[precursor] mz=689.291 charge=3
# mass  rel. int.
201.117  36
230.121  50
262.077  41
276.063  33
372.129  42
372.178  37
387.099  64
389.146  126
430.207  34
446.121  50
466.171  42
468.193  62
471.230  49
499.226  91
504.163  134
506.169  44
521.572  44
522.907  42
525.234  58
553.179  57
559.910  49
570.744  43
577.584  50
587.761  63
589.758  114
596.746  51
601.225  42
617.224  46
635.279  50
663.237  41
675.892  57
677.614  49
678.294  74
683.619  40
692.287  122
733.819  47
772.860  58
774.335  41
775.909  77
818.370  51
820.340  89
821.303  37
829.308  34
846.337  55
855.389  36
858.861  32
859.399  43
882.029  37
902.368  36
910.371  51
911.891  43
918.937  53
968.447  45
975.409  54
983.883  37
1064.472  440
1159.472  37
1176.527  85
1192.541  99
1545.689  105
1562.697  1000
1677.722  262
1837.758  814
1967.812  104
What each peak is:
ion	m/z
y4	635.279
y5 +G	692.287
y6 +Q	820.340
y8 +PF	1064.472
y9 +Q	1192.541
y12 +PSW	1562.697
y13 +D	1677.722
y13^3	559.910
y14 +C(cam)	1837.758
y15^2 +E	983.883
b3 +VEC(cam)	389.146
b5 +DP	601.225
y12-17	1545.689
y12-18^2	772.860
y14-18^2	910.371
p-17^3	683.619
internal C(cam)D	276.063
internal PFQG	430.207
internal PSWQ	499.226
Interpretation: VEC(cam)DPSWQPFQGHC(cam)YR 0.99
PTMs: carbamidomethylation on C3 and carbamidomethylation on C14
Formula: C90H124N26O27S2
Monoisotopic mass: 2064.8571 Da
Matched intensity: 60%
Bonds covered: 10 of 15
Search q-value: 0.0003
Taxon: Mus musculus
Observed mass: 2064.851 Da
Residues the ladder does not order: S6-W7, P9-F10, H13-R16

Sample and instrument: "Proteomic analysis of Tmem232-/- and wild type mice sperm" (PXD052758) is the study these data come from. Species of origin: Mus musculus. Sample details: material: sperm from caudal epididymis; time: 8 weeks old; multiplexed genotypes: Tmem232 knockout and wild type. The peptides come from proteins digested with trypsin. Run on timsTOF Pro. Note that fragments of known charge are reported as if singly charged.